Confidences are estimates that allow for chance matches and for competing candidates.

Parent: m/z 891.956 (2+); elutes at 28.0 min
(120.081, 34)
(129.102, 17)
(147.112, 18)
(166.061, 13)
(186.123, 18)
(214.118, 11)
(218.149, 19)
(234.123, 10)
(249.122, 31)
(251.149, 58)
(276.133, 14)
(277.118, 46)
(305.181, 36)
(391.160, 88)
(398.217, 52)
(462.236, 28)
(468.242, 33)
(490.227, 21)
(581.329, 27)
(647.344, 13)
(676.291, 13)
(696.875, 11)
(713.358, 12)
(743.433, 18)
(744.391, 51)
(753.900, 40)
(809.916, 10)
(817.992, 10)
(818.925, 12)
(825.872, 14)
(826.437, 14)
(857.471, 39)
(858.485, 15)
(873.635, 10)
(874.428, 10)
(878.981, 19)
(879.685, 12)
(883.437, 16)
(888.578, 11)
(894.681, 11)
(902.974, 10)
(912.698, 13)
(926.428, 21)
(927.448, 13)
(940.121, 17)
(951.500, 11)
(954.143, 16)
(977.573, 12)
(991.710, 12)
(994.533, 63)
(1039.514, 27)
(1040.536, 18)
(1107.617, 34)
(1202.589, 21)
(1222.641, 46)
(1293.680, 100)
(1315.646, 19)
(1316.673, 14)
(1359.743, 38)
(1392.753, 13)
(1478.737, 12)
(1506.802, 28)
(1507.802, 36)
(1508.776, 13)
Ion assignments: 147.112 y1; 218.149 y2; 305.181 y3; 468.242 y4; 581.329 y5; 744.391 y6; 857.471 y7; 994.533 y8; 1107.617 y9; 1222.641 y10; 1293.680 y11; 647.344 y11²⁺; 1392.753 y12; 696.875 y12²⁺; 1506.802 y13; 753.900 y13²⁺; 277.118 b2; 391.160 b3; 490.227 b4; 676.291 b6; 926.428 b8; 1039.514 b9; 1202.589 b10; 1478.737 b12; 129.102 y1-H2O; 809.916 y14-NH3²⁺; 249.122 a2; 462.236 a4; 883.437 precursor-NH3²⁺; 186.123 int. NV-CO; 214.118 int. NV; 251.149 int. LH; 120.081 imm F; 1507.802 y13 iso1
Best hit: FQ[Deamidated]NVADLHLYLYSAK [99%]
PTMs: deamidation on Q2
Matched intensity: 70%
Taxon: Homo sapiens
Precursor neutral mass: 1781.897 Da
Order not shown by the fragments: F1-Q2

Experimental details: The biological source of the sample is Homo sapiens. Recorded for this sample: run type: fraction series; strain: HEK293; material: cells; fraction: 18. The digest was prepared with trypsin. Peptides were fragmented with HCD.